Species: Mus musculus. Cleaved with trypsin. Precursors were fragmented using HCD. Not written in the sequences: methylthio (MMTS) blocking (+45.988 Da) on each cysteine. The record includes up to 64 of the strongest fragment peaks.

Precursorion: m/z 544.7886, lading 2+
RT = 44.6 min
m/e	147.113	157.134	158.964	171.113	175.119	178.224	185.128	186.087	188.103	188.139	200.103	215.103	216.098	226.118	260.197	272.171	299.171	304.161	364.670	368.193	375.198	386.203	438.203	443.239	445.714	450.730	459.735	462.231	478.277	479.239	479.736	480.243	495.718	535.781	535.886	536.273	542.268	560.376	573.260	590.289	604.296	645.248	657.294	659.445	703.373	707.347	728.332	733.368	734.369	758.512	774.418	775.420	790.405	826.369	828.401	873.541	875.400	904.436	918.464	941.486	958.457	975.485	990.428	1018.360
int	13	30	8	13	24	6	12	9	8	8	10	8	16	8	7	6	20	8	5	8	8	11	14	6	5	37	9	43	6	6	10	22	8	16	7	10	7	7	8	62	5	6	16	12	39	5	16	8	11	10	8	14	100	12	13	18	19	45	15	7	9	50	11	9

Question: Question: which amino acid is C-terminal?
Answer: Arginine [R].

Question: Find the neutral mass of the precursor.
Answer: (m/z − 1.00728) × 2 = 1087.563 Da.

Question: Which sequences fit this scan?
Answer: LGQSLQSAER - 99%

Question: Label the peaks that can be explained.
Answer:
ion	m/z
y1 +R	175.119
y2 +E	304.161
y3 +A	375.198
y4 +S	462.231
y5 +Q	590.289
y6 +L	703.373
y7 +S	790.405
y8 +Q	918.464
y8²⁺	459.735
y9 +G	975.485
b2 +LG	171.113
b3 +Q	299.171
b4 +S	386.203
y5-NH3	573.260
y8-H2O²⁺	450.730
y9-NH3	958.457
y9-H2O²⁺	479.239
y9-NH3²⁺	479.736
b4-H2O	368.193
parent-H2O²⁺	535.781
parent-NH3²⁺	536.273
int GQ	186.087
int QS-CO	188.103
int QS	216.098
Likely interfering peptide: VDFADTEHR, charge 2, m/z 545.25; its peaks: b2 215.103, y4 542.268, y5 657.294, y6 728.332, y7 875.400, y8 990.428